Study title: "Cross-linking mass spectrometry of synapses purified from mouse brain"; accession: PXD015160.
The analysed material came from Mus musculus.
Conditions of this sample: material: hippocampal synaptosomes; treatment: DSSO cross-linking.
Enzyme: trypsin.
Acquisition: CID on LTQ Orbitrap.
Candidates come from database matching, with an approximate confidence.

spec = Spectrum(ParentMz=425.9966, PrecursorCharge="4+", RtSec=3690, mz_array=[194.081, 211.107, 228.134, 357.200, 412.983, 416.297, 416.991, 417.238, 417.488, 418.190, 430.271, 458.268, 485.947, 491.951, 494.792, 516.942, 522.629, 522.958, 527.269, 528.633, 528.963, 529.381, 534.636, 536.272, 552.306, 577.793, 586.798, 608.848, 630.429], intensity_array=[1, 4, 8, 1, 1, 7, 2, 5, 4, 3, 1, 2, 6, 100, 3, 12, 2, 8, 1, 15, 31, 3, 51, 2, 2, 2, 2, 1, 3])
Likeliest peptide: VQTRLDETQTLLRK, firm
Modified residues: none; Theoretical neutral mass: 1699.9581 Da; Precursor error: -0.5 ppm; Matched intensity: 68%
Fragment annotation: b(2)-NH3 at 211.107, b(2) at 228.134, b(6)^2 at 357.200, y(3) at 416.297, y(7)^2 at 430.271, y(11)^3 at 458.268, y(12)^3 at 491.951, y(8)^2 at 494.792, b(9)-H2O^2 at 527.269, y(4) at 529.381, y(13)^3 at 534.636, b(9)^2 at 536.272, y(9)^2 at 552.306, b(10)-H2O^2 at 577.793, b(10)^2 at 586.798, y(10)^2 at 608.848, y(5) at 630.429